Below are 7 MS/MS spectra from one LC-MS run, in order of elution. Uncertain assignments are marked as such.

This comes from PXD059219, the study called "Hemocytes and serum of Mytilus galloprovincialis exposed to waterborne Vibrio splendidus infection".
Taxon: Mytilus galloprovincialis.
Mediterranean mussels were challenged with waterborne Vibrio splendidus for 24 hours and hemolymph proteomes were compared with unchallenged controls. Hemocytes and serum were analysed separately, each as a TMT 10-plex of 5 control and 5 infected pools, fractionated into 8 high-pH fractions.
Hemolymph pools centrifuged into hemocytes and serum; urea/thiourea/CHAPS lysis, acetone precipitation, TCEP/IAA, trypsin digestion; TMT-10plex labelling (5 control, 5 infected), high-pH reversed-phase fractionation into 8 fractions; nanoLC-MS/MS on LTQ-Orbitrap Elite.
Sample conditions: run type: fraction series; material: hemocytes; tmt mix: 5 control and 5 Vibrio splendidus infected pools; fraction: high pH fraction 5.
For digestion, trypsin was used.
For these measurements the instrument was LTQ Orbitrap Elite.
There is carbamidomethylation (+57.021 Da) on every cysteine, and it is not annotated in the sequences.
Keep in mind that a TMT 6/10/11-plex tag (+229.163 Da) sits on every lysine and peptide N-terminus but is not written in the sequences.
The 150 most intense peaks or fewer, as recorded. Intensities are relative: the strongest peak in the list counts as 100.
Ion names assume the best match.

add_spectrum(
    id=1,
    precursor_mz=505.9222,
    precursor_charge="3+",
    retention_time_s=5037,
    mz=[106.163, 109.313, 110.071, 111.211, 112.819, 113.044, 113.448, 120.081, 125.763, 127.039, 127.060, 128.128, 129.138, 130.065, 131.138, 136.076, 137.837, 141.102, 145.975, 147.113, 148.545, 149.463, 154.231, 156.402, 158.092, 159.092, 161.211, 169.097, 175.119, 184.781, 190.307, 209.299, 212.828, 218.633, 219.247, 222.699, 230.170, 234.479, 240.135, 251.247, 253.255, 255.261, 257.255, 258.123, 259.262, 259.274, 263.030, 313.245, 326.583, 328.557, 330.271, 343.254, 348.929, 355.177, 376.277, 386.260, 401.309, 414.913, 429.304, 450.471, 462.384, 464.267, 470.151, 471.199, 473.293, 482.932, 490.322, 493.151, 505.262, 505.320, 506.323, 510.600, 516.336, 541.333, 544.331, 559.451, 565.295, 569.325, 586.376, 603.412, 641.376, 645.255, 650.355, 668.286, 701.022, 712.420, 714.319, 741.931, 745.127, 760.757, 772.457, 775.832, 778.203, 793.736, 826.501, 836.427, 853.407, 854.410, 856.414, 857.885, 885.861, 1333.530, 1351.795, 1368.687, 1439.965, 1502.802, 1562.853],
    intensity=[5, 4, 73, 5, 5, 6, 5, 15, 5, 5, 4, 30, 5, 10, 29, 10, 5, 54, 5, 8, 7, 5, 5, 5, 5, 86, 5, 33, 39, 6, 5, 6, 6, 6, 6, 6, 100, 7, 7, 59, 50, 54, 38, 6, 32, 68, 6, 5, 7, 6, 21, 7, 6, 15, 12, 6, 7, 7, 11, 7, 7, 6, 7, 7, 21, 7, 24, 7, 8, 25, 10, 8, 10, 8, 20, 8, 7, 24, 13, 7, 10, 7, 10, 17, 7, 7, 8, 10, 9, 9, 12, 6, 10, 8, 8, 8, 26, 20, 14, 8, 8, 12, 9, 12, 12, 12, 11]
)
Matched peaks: none made
Peptide matches: no confident match

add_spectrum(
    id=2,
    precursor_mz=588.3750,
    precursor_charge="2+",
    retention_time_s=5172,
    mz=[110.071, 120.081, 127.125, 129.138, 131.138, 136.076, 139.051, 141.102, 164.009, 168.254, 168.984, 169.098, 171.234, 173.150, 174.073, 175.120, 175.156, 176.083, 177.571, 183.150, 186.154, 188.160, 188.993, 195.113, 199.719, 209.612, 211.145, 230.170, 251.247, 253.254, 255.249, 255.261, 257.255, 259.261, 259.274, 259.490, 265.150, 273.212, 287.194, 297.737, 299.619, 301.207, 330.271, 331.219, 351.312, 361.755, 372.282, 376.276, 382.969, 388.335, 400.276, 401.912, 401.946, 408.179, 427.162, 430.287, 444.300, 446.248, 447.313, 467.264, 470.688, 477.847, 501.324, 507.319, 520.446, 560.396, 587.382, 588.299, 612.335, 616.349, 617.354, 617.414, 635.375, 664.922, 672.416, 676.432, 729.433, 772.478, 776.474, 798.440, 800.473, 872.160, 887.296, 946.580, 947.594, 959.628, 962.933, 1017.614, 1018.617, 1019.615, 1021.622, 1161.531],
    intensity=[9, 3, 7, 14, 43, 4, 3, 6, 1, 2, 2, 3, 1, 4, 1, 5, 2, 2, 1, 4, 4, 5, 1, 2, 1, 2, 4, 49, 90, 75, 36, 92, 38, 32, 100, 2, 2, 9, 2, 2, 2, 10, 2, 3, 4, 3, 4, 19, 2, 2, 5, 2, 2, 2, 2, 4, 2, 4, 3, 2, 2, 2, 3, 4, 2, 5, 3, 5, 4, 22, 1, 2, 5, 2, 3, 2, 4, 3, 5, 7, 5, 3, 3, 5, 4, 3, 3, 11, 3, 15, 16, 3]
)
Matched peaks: 376.276 y1 +K, 447.313 y2 +A, 560.396 y3 +L, 776.474 y5 +TD, 301.207 b1 +A, 400.276 b2 +V, 501.324 b3 +T, 616.349 b4 +D, 729.433 b5 +L, 800.473 b6 +A, 430.287 y2-NH3, 273.212 a1, 372.282 a2, 772.478 a6, 230.170 whole tag, 127.125 reporter ion, 129.138 reporter ion, 131.138 reporter ion, 617.354 b4 isotope
Peptide matches:
* AVTDLAK [65%]
* none of these [35%]

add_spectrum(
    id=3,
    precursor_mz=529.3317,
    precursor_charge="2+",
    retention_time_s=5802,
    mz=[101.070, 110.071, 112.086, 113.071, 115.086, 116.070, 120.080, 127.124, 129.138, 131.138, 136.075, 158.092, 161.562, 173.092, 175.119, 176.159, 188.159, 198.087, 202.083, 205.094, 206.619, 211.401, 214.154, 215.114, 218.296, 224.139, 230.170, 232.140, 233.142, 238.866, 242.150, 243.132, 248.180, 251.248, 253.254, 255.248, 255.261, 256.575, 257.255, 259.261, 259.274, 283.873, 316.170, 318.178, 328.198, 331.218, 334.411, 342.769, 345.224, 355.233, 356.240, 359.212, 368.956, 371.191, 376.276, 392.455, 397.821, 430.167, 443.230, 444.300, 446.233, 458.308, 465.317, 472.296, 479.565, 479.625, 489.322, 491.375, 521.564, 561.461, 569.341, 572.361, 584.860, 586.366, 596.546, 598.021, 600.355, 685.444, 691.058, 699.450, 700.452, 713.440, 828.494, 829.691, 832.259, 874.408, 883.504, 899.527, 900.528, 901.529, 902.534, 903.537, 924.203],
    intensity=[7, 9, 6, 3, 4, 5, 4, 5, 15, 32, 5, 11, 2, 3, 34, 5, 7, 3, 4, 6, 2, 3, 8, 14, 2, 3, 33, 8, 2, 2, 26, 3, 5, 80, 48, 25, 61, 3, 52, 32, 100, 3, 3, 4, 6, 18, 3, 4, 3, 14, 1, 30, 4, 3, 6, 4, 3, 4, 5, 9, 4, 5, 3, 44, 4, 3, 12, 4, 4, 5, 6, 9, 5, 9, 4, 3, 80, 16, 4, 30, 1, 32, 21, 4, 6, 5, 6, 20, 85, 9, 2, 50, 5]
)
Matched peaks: 175.119 y1 +R, 232.140 y2 +G, 345.224 y3 +I, 458.308 y4 +L, 586.366 y5 +Q, 699.450 y6 +I, 359.212 b1 +E, 472.296 b2 +I, 600.355 b3 +Q, 713.440 b4 +L, 158.092 y1-NH3, 215.114 y2-NH3, 328.198 y3-NH3, 569.341 y5-NH3, 331.218 a1, 444.300 a2, 572.361 a3, 685.444 a4, 355.233 IQL internal, 101.070 Imm-Q, 112.086 Imm-R-NH3, 230.170 whole tag, 127.124 reporter ion, 129.138 reporter ion, 131.138 reporter ion, 233.142 y2 isotope, 356.240 IQL internal isotope, 700.452 y6 isotope
Peptide matches:
* EIQLIGR [95%]
Calculated monoisotopic mass: 1056.6494 Da; Bonds covered: 6 of 6

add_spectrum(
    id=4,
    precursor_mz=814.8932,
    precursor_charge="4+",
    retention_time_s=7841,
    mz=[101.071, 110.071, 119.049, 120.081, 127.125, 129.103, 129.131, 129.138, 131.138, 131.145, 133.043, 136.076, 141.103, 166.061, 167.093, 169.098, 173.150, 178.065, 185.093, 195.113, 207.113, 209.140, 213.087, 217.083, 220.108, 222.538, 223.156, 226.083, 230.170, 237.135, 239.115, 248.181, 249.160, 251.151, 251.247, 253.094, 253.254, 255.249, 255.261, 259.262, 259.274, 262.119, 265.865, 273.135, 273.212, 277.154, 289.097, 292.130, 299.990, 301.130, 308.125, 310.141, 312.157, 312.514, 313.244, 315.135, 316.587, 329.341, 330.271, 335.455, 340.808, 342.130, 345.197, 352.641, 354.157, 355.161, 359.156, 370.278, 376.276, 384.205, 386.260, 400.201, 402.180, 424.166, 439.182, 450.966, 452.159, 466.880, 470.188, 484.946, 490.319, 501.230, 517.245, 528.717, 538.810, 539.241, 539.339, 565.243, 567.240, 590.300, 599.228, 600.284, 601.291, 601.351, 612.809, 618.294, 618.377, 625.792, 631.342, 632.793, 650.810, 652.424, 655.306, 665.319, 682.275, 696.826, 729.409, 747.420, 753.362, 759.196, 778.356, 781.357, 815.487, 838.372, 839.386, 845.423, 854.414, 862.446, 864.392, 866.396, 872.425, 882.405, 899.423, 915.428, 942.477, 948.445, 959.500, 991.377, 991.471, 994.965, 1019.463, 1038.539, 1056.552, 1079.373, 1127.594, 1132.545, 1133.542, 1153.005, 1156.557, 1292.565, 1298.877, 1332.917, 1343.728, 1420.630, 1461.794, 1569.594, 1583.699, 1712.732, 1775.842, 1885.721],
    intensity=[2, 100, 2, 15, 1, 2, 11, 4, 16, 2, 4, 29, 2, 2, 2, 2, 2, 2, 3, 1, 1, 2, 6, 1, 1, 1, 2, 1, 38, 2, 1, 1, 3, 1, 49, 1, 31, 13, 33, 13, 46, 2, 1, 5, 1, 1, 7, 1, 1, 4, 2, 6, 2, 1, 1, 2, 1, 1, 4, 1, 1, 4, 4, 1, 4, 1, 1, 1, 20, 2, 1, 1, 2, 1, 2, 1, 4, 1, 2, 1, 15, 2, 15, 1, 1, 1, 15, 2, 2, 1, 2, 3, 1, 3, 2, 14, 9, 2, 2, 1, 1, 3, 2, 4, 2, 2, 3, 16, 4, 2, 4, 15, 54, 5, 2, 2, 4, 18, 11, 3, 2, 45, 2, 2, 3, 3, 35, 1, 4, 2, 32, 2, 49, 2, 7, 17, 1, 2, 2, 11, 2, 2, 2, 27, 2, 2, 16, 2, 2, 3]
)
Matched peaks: 376.276 y1 +K, 490.319 y2 +N, 618.377 y3 +Q, 747.420 y4 +E, 862.446 y5 +D, 959.500 y6 +P, 1056.552 y7 +P, 1127.594 y8 +A, 345.197 b1 +D, 517.245 b3 +GD, 618.294 b4 +T, 781.357 b5 +Y, 882.405 b6 +T, 1019.463 b7 +H, 1132.545 b8 +I, 1420.630 b10 +CQ, 1583.699 b11 +Y, 915.428 b13++ +FV, 601.351 y3-NH3, 729.409 y4-H2O, 845.423 y5-NH3, 942.477 y6-NH3, 1038.539 y7-H2O, 384.205 b2-H2O, 600.284 b4-H2O, 864.392 b6-H2O, 501.230 b7-H2O++, 590.300 a4, 753.362 a5, 854.414 a6, 991.471 a7, 141.103 AP-CO internal, 169.098 AP internal, 185.093 PD-CO internal, 195.113 PP internal, 209.140 VH-CO internal, 213.087 PD internal, 217.083 DT internal, 223.156 HI-CO internal, 237.135 VH internal, 239.115 TH internal, 251.151 HI internal, 273.135 HY-CO internal, 289.097 CQ internal, 292.130 QY internal, 301.130 HY internal, 310.141 PPD internal, 342.130 PDE internal, 400.201 VHY internal, 402.180 YTH internal, 439.182 PPDE internal, 452.159 CQY internal, 470.188 PDEQ internal, 539.241 HICQ internal, 565.243 ICQY internal, 567.240 PPDEQ internal, 599.228 CQYF internal, 101.071 Imm-Q, 110.071 Imm-H, 120.081 Imm-F, 133.043 Imm-C(cam), 136.076 Imm-Y, 230.170 whole tag, 127.125 reporter ion, 129.131 reporter ion, 129.138 reporter ion, 131.138 reporter ion, 131.145 reporter ion, 601.291 b4-H2O isotope, 1133.542 b8 isotope
Peptide matches:
* DGDTYTHICQYFVHYAPPDEQNK [99%]
Calculated monoisotopic mass: 3255.5337 Da; Bonds covered: 18 of 22; Protein match: Transglutaminase-like domain-containing protein (MGAL_10B086807, A0A8B6H439)

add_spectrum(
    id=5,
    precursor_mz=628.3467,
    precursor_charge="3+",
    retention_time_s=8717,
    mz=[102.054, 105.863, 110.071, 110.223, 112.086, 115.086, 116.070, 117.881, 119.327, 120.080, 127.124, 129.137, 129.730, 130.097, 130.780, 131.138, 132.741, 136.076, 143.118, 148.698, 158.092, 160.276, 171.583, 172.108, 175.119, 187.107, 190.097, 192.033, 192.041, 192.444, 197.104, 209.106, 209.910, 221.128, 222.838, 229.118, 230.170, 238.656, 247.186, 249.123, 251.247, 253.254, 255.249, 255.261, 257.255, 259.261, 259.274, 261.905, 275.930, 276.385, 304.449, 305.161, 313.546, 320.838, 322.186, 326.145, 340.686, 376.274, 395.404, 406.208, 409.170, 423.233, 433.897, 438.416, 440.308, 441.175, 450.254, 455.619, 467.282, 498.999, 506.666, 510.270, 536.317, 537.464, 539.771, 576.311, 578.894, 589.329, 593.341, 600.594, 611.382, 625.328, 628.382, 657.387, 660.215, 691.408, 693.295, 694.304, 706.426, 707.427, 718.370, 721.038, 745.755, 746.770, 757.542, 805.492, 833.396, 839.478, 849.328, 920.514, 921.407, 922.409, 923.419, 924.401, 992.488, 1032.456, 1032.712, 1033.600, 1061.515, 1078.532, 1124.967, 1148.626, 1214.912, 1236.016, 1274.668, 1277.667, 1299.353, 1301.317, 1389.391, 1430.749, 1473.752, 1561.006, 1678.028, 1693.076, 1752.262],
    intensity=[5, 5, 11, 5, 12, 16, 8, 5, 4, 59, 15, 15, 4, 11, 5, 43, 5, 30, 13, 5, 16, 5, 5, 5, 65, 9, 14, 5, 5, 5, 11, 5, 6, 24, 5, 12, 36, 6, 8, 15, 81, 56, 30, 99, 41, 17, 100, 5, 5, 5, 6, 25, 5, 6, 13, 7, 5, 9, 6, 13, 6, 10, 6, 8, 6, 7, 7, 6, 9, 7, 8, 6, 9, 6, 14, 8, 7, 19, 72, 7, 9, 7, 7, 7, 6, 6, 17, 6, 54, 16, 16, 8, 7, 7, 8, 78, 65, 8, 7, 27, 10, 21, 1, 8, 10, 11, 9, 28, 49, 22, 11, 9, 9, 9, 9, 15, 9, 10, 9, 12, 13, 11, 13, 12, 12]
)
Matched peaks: 175.119 y1 +R, 322.186 y2 +F, 423.233 y3 +T, 536.317 y4 +L, 593.341 y5 +G, 706.426 y6 +L, 805.492 y7 +V, 920.514 y8 +D, 1033.600 y9 +L, 1148.626 y10 +D, 1277.667 y11 +E, 450.254 b2 +YG, 1078.532 b7, 539.771 b7++, 158.092 y1-NH3, 305.161 y2-NH3, 406.208 y3-NH3, 576.311 y5-NH3, 1473.752 y13-NH3, 589.329 b3-NH3, 718.370 b4-NH3, 833.396 b5-NH3, 1061.515 b7-NH3, 221.128 TF-CO internal, 229.118 DL internal, 249.123 TF internal, 102.054 Imm-E, 112.086 Imm-R-NH3, 120.080 Imm-F, 136.076 Imm-Y, 230.170 whole tag, 127.124 reporter ion, 129.137 reporter ion, 131.138 reporter ion, 707.427 y6 isotope
Peptide matches:
* YGREDLDVLGLTFR [99%]
Calculated monoisotopic mass: 1882.0152 Da; Bonds covered: 12 of 13; Protein match: Beta-arrestin (MGAL_10B065519, A0A8B6FQW2)

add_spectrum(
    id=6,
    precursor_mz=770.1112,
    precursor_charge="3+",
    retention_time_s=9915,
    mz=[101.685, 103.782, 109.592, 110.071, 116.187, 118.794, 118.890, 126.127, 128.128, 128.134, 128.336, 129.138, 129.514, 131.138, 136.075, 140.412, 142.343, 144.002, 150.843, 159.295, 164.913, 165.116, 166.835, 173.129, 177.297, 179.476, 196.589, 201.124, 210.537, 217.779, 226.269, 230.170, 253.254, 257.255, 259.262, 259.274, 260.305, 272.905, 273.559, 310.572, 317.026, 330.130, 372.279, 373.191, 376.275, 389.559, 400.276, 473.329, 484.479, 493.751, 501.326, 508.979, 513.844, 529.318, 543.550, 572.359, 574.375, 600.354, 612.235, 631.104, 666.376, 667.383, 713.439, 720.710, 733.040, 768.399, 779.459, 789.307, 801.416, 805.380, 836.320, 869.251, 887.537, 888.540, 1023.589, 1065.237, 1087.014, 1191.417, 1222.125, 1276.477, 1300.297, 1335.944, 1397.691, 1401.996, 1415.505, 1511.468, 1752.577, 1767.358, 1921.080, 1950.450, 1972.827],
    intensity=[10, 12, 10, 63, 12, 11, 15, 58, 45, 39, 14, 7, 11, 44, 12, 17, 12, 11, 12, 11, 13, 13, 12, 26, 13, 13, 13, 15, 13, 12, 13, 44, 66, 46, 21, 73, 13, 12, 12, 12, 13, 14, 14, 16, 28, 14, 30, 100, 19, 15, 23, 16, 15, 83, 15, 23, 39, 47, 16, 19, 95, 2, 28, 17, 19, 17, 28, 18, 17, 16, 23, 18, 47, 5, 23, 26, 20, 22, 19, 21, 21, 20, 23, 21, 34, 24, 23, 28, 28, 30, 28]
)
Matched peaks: 376.275 y1 +K, 473.329 y2 +P, 574.375 y3 +T, 887.537 y6 +AEI, 400.276 b2 +GL, 529.318 b3 +E, 666.376 b4 +H, 779.459 b5 +I, 372.279 a2, 501.326 a3, 330.130 VDD internal, 110.071 Imm-H, 230.170 whole tag, 126.127 reporter ion, 128.128 reporter ion, 128.134 reporter ion, 129.138 reporter ion, 131.138 reporter ion, 667.383 b4 isotope, 888.540 y6 isotope
Peptide matches:
* GLEHITVDDLVAEITPK [99%]
Calculated monoisotopic mass: 2307.3092 Da; Bonds covered: 8 of 16; Protein match: Transcription and mRNA export factor ENY2 (MGAL_10B004158, A0A8B6C6N7)

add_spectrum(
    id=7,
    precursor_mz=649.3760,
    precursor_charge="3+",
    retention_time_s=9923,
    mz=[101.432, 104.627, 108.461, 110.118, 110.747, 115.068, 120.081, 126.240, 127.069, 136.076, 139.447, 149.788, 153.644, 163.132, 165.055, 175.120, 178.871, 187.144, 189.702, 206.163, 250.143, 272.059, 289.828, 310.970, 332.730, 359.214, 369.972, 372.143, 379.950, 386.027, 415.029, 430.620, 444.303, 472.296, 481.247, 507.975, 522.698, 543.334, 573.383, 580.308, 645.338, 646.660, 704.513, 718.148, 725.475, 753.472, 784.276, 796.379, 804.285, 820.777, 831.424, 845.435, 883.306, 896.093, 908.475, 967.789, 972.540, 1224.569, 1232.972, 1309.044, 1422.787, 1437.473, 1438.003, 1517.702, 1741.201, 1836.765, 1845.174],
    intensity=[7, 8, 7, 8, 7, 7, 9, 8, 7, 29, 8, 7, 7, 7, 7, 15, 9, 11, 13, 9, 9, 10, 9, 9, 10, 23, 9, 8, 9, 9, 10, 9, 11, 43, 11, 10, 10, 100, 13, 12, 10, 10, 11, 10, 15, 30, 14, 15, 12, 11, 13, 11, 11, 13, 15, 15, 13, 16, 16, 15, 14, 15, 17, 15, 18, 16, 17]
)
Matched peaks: 175.120 y1 +R, 580.308 y4 +YLE, 908.475 y7 +QTV, 359.214 b1 +E, 472.296 b2 +L, 543.334 b3 +A, 753.472 b5 +PI, 444.303 a2, 725.475 a5, 136.076 Imm-Y
Peptide matches:
* ELAPIATLQTVYLER [70%]
* none of these [30%]